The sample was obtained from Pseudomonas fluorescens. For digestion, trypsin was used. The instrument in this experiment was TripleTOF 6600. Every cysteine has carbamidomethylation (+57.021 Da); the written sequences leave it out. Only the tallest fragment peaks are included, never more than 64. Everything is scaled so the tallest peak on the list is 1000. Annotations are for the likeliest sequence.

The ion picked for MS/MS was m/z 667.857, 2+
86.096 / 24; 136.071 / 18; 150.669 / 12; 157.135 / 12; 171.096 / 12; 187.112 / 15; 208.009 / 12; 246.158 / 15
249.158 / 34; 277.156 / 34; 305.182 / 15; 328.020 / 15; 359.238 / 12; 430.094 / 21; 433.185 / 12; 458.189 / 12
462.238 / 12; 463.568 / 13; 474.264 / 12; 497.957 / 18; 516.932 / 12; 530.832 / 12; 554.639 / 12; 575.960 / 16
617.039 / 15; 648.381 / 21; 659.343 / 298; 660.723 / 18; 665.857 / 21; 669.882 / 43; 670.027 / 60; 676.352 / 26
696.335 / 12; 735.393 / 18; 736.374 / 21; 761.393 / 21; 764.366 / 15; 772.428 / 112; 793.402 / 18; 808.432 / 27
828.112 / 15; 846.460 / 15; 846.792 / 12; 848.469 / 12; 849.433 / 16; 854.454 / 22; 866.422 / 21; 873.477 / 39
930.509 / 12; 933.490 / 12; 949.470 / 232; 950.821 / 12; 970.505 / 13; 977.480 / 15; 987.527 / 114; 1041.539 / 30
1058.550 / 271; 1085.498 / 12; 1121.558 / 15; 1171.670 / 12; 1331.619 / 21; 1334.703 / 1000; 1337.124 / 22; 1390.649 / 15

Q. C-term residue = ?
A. Arginine (R)

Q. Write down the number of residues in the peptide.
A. The peptide has 12 residues.

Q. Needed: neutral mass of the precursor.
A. Neutral mass = 2 × (m/z − 1.00728) = 1333.699 Da.

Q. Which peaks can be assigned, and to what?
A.
246.158  y2
359.238  y3
474.264  y4
659.343  y6
772.428  y7
873.477  y8
987.527  y9
1058.550  y10
277.156  b2
462.238  b4
970.505  y9-NH3
1041.539  y10-NH3
249.158  a2
1334.703  prec
86.096  imm L/I

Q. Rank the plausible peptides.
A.
1. YLANTLGQDIAR 99%

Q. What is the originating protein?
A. Type IV / VI secretion system DotU domain-containing protein (PS928_06407, A0A5E7VUC8), residues 164 to 175; number of other genes with the same peptide: 6.

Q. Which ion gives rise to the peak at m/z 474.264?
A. m/z 474.264 is y4: the last 4 residues (DIAR), charge 1+.

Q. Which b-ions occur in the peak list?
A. b2 and b4.